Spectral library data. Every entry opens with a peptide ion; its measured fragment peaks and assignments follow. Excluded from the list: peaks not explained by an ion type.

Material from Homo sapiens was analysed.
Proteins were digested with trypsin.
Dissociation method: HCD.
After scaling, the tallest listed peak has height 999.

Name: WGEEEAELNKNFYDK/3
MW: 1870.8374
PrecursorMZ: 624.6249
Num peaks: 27
120.0824 500 immonium F
129.1039 417 y1-H2O
130.0878 220 y1-NH3
136.0774 574 immonium Y
147.1147 332 y1
159.0934 999 immonium W
244.1124 92 b2
262.1430 285 y2
312.1221 67 internal EEA-H2O
316.1167 61 internal GEE
330.1337 72 internal EEA
425.2083 158 y3
572.2765 113 y4
621.3196 115 y10 2+
685.8408 78 y11 2+
741.3558 53 y12-H2O 2+
750.3635 98 y12 2+
814.4216 170 y6
814.8885 80 y13 2+
843.3958 225 y14 2+
843.9006 277 y14 2+ isotope
911.4391 76 y7-NH3
928.4647 290 y7
1041.5472 164 y8
1170.5876 80 y9
1171.5842 87 y9 isotope
1241.6331 109 y10
Conf.: 0.99

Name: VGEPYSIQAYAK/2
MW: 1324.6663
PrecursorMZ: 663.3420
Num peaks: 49
129.1027 114 a2
130.0867 35 y1-NH3
136.0761 146 immonium Y
147.1131 87 y1
157.0975 422 b2
159.0765 27 internal GE-CO
187.0719 165 internal GE
200.1397 22 y2-H2O
209.0926 38 internal EP-H2O
218.1506 110 y2
223.1079 30 internal YS-CO
227.1026 43 internal EP
233.1288 372 internal PY-CO
251.1028 23 internal YS
258.1452 88 a3
261.1239 218 internal PY
284.1245 70 internal GEP
286.1404 231 b3
313.1866 13 internal IQA
329.1824 15 internal SIQ
330.1465 42 internal PYS-H2O
348.1563 88 internal PYS
363.1676 21 internal QAY
381.2142 104 y3
383.1946 11 b4
400.2190 39 internal SIQA
434.2042 24 internal QAYA
452.2507 176 y4
461.2392 27 internal PYSI
472.2499 28 y8 2+
511.7701 106 y9-H2O 2+
518.2619 22 a5
520.7756 999 y9 2+
546.2584 12 b5
563.2849 95 y5-NH3
580.3107 208 y5
589.3029 49 internal PYSIQ
660.3400 73 internal PYSIQA
693.3950 205 y6
762.4188 29 y7-H2O
780.4260 773 y7
925.4793 11 y8-H2O
943.4904 361 y8
1022.5356 24 y9-H2O
1040.5425 900 y9
1151.5786 24 y10-H2O
1152.5782 24 y10-H2O isotope
1169.5903 25 y10
1226.6108 160 y11
Conf.: 0.99